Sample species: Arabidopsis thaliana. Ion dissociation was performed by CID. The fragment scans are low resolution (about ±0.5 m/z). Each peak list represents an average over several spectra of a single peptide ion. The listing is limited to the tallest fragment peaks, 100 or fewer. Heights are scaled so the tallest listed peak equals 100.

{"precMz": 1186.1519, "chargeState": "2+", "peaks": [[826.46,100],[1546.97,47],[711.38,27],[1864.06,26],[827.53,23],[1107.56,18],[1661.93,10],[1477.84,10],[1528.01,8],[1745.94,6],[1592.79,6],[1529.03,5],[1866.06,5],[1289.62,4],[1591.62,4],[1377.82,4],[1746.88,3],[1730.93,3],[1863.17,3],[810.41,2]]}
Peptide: [iTRAQ8plex]-AGYDDPAIVTGIGTIDGK[iTRAQ8plex] (confidence 90%)
Bond coverage: 6 of 17; Protein match: Acetyl-coenzyme A carboxylase carboxyl transferase subunit alpha, chloroplastic (CAC3, Q9LD43); Residues: 183-200
Annotation: y(11) 1377.82, b(4) 711.38, b(5) 826.46, b(8) 1107.56, b(12) 1477.84, b(16) 1864.06, y(13)-H2O 1528.01, b(10)-H2O 1289.62, b(15)-H2O 1730.93, b(5) isotope 827.53, y(13)-H2O isotope 1529.03